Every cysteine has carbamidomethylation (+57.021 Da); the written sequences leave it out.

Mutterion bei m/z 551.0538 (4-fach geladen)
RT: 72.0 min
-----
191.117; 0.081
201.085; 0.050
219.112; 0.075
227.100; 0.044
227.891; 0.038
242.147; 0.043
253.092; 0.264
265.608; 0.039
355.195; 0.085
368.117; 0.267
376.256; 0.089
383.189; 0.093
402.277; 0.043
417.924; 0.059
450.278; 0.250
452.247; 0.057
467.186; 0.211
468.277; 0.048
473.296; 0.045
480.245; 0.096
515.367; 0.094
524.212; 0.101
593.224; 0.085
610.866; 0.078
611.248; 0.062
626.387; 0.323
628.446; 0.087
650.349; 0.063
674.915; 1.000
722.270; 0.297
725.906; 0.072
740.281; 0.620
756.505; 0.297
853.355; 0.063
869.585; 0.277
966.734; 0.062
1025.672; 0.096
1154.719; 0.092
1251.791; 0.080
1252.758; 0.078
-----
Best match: DHDVGSELPPEGVLGALLRVK, near certain
Molecular formula: C97H161N27O31
Calculated monoisotopic mass: 2200.1852 Da
Precursor error: +0.4 ppm
Cleavages seen: 15 of 20
Source protein: ProSAAS (PCSK1N, Q9UHG2)
Location: 223-243
Organism: Homo sapiens
Order not shown by the fragments: D1-H2, G12-V13, G15-A16, R19-K21
Peaks accounted for:
| m/z | ion |
|---|---|
| 402.28 | y3 |
| 515.37 | y4 |
| 628.45 | y5 |
| 756.51 | y7 |
| 869.59 | y8 |
| 1025.67 | y10 |
| 1154.72 | y11 |
| 1251.79 | y12 |
| 626.39 | y12^2 |
| 417.92 | y12^3 |
| 674.92 | y13^2 |
| 450.28 | y13^3 |
| 253.09 | b2 |
| 368.12 | b3 |
| 467.19 | b4 |
| 524.21 | b5 |
| 611.25 | b6 |
| 740.28 | b7 |
| 853.36 | b8 |
| 593.22 | b6-H2O |
| 722.27 | b7-H2O |
| 227.10 | int. PE |
| 242.15 | int. LGA |
| 383.19 | int. PEGV |
| 480.25 | int. PPEGV |

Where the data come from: Origin (species): Homo sapiens. Sample conditions: material: urine; method: MStern blot, Q Exactive, 75 min gradient, DDA. The spectra were recorded with HCD fragmentation.